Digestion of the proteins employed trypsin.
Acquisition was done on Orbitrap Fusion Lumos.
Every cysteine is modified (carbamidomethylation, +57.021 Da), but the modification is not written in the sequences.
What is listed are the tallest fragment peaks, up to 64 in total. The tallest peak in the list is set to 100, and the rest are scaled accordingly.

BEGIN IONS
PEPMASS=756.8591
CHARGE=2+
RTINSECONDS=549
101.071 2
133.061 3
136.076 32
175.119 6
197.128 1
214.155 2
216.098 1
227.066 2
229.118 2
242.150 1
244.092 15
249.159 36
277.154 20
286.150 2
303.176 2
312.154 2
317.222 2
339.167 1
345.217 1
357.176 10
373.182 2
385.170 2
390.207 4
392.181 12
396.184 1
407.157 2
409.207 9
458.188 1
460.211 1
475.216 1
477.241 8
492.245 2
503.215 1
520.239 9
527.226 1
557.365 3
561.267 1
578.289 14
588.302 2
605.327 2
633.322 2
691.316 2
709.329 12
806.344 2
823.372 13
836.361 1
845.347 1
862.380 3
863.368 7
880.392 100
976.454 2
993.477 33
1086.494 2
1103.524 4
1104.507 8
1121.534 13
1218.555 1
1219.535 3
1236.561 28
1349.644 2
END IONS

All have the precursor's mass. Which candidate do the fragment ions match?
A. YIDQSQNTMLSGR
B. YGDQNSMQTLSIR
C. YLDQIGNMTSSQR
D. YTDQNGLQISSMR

Option C. Matched b and y ions by option: 9 for A, 2 for B, 17 for C and 2 for D.

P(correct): 99%
Assigned peaks:
101.071  imm Q
136.076  imm Y
175.119  y(1)
214.155  internal-QI-CO
216.098  internal-SQ
229.118  internal-LD
242.150  internal-QI
244.092  internal-DQ
249.159  a(2)
277.154  b(2)
286.150  y(2)-NH3
303.176  y(2)
357.176  internal-LDQ
373.182  y(3)-NH3
390.207  y(3)
392.181  b(3)
407.157  internal-MTSS
460.211  y(4)-NH3
477.241  y(4)
492.245  a(4)
503.215  b(4)-NH3
520.239  b(4)
561.267  y(10)(2+)
578.289  y(5)
605.327  a(5)
633.322  b(5)
691.316  y(6)-H2O
709.329  y(6)
806.344  y(7)-NH3
823.372  y(7)
862.380  y(8)-H2O
863.368  y(8)-NH3
880.392  y(8)
976.454  y(9)-NH3
993.477  y(9)
1103.524  y(10)-H2O
1104.507  y(10)-NH3
1121.534  y(10)
1218.555  y(11)-H2O
1219.535  y(11)-NH3
1236.561  y(11)
1349.644  y(12)